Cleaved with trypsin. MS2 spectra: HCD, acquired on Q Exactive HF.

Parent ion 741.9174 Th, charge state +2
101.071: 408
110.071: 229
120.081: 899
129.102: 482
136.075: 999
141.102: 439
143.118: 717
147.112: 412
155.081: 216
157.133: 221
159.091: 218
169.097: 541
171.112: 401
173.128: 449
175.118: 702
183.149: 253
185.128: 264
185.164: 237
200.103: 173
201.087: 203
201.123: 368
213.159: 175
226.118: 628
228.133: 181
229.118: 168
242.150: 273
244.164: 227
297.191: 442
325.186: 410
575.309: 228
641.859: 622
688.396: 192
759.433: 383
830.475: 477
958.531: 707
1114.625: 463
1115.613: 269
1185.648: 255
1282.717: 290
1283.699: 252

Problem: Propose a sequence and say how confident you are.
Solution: VTPAGVQAAILTADR
Match confidence: secure, 99%

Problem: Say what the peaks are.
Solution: immonium Q at 101.07 | a2 at 173.13 | y1 at 175.12 | b2 at 201.12 | PAG internal at 226.12 | AGV internal at 228.13 | PAGV internal at 325.19 | y5 at 575.31 | y13 2+ at 641.86 | y6 at 688.40 | y7 at 759.43 | y8 at 830.48 | y9 at 958.53 | y11 at 1114.63 | y12 at 1185.65 | y13 at 1282.72

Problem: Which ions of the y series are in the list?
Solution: y1, y5, y6, y7, y8, y9, y11, y12 and y13.

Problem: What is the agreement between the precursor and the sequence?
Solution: The calculated m/z comes out at 741.9174, for an error of 0.0 ppm.

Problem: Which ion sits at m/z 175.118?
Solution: The peak at m/z 175.118 belongs to y1, i.e. the last residue (R), charge 1+.